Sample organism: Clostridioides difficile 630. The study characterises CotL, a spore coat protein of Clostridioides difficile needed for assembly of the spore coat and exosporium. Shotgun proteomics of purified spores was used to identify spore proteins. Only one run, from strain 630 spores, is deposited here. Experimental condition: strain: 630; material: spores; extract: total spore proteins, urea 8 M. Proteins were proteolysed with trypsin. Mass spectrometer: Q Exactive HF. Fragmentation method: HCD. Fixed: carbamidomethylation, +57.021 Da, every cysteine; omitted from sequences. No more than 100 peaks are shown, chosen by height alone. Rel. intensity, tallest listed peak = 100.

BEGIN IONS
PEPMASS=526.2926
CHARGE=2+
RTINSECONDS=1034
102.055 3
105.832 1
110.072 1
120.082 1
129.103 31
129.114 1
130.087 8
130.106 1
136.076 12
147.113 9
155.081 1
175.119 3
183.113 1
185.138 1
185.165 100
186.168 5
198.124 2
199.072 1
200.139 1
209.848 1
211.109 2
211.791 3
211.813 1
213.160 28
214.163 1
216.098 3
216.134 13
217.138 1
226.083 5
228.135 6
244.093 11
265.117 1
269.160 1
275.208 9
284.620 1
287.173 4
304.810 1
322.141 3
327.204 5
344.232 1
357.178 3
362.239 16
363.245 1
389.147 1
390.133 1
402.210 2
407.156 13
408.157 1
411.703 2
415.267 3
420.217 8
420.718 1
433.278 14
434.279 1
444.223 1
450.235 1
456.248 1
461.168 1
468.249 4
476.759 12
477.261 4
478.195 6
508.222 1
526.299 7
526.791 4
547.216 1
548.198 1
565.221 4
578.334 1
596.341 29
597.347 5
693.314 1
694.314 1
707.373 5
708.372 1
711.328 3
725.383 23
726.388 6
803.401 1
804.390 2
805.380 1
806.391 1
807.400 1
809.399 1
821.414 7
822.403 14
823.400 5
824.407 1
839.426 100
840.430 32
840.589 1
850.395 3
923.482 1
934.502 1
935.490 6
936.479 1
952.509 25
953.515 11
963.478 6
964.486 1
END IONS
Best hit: VLNEYASKK
Posterior probability: 0.99
Modified residues: none; Elemental formula: C47H78N12O15; Error: -0.3 ppm; Share of listed intensity explained: 90%; Cleavages seen: 8 of 8; Protein: endopeptidase La (CD630_05640, Q189A7); Residues: 55-63; Protein's organism: Clostridioides difficile; Precursor neutral mass: 1050.571 Da
What each peak is:
m/z 839.43: y7
m/z 185.17: a2
m/z 840.43: y7 iso1
m/z 129.10: y1-H2O
m/z 596.34: y5
m/z 213.16: b2
m/z 952.51: y8
m/z 725.38: y6
m/z 362.24: y3
m/z 433.28: y4
m/z 822.40: y7-NH3
m/z 407.16: NEY internal
m/z 216.13: SK internal
m/z 476.76: y8++
m/z 136.08: imm. Y
m/z 244.09: NE internal
m/z 953.52: y8 iso1
m/z 147.11: y1
m/z 275.21: y2
m/z 130.09: y1-NH3
m/z 420.22: y7++
m/z 821.41: y7-H2O
m/z 935.49: y8-NH3
m/z 228.14: LN internal
m/z 726.39: y6 iso1
m/z 478.20: NEYA internal
m/z 226.08: NE-H2O internal
m/z 186.17: a2 iso1
m/z 823.40: y7-NH3 iso1
m/z 327.20: b3
m/z 707.37: y6-H2O
m/z 597.35: y5 iso1
m/z 477.26: y8++ iso1
m/z 287.17: ASK internal
m/z 468.25: y8-NH3++
m/z 357.18: LNE internal
m/z 216.10: NE-CO internal
m/z 102.06: imm. E
m/z 322.14: YAS internal
m/z 415.27: y4-H2O
m/z 198.12: SK-H2O internal
m/z 411.70: y7-NH3++
m/z 456.25: b4
m/z 934.50: y8-H2O
m/z 420.72: y7++ iso1
m/z 214.16: b2 iso1
m/z 434.28: y4 iso1
m/z 450.24: YASK internal
m/z 408.16: NEY internal iso1
m/z 200.14: LN-CO internal
m/z 578.33: y5-H2O
m/z 269.16: ASK-H2O internal
m/z 824.41: y7-NH3 iso2
m/z 363.25: y3 iso1
m/z 344.23: y3-H2O
m/z 708.37: y6-H2O iso1
m/z 389.15: NEY-H2O internal
m/z 217.14: SK internal iso1
m/z 130.11: y1-H2O iso1